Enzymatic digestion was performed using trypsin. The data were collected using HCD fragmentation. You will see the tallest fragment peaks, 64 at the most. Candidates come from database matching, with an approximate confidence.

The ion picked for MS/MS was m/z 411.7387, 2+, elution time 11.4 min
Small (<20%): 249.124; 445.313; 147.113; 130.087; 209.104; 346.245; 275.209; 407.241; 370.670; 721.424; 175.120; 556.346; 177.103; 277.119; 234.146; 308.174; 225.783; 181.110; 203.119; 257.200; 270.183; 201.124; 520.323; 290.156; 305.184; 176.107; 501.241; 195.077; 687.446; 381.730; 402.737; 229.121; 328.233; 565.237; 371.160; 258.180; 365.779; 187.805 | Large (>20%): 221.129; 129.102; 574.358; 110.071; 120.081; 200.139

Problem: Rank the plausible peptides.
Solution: TFEVAKK (confident)

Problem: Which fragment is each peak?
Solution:
120.081: Imm-F
129.102: y1-H2O
130.087: y1-NH3
147.113: y1
200.139: int. AK
201.124: int. EV-CO
221.129: a2
229.121: int. EV
249.124: b2
257.200: y2-H2O
258.180: y2-NH3
275.209: y2
277.119: int. FE
328.233: y3-H2O
346.245: y3
402.737: prec-H2O 2+
445.313: y4
556.346: y5-H2O
574.358: y5
721.424: y6

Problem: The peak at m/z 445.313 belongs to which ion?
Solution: m/z 445.313 corresponds to y4, i.e. the last 4 residues (VAKK), charge 1+.

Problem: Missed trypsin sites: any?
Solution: 1, on the C-terminal side of K6.

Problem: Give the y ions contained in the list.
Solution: y1, y2, y3, y4, y5 and y6.